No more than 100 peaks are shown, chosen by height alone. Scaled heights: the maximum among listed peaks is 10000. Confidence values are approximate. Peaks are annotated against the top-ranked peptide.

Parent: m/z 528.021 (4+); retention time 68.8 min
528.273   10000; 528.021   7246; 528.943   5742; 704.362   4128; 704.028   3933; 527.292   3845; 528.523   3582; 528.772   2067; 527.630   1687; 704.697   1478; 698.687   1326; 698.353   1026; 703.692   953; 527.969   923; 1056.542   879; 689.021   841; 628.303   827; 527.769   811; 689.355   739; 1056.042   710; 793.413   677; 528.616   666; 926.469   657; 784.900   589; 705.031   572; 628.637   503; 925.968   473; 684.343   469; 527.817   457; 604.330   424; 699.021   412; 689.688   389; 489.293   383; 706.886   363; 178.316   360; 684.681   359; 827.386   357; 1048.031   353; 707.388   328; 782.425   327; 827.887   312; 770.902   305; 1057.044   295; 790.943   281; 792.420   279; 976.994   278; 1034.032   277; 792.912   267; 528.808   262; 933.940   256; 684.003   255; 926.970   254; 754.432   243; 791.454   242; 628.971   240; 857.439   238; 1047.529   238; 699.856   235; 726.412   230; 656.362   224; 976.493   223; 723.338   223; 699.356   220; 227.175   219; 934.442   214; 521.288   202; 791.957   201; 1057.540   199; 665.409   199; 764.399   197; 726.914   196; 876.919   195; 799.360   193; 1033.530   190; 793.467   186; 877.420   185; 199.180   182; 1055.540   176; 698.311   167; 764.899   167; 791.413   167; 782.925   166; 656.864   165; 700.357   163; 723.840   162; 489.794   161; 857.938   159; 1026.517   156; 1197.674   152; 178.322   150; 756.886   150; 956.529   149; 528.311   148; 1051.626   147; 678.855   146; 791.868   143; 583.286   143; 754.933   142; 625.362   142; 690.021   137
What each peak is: 628.303 is y15+++; 583.286 is z4; 799.360 is z6; 723.338 is z11++; 791.868 is z12++; 827.386 is z13++; 876.919 is z14++; 933.940 is z15++; 227.175 is b2; 665.409 is c6; 793.467 is c7; 956.529 is c8; 1197.674 is c10; 656.362 is c11++; 706.886 is c12++; 764.399 is c13++; 857.439 is c14++; 925.968 is c15++; 976.493 is c16++; 199.180 is a2; 528.021 is parent++++; 703.692 is parent+++; 528.273 is parent++++ iso1; 528.523 is parent++++ iso2; 528.772 is parent++++ iso3; 628.637 is y15+++ iso1; 628.971 is y15+++ iso2; 656.864 is c11++ iso1; 707.388 is c12++ iso1; 723.840 is z11++ iso1; 764.899 is c13++ iso1; 827.887 is z13++ iso1; 857.938 is c14++ iso1; 877.420 is z14++ iso1; 926.469 is c15++ iso1; 926.970 is c15++ iso2; 934.442 is z15++ iso1; 976.994 is c16++ iso1
Peptide candidates:
#1 LLNVAHQYQLNTDWHTR - 0.99
Modified residues: none; Calculated mass: 2108.0552 Da; Observed mass: 2108.055 Da

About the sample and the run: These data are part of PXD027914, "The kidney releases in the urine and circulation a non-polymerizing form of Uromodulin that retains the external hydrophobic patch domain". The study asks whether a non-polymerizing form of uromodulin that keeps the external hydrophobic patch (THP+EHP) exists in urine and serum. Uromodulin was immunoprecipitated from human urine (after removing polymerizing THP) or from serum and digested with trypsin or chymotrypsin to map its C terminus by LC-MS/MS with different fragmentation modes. Experimental condition: organism: Homo sapiens; method: Orbitrap Fusion Lumos, trypsin digest, EThcD. Digest: trypsin. Fragmented using EThcD.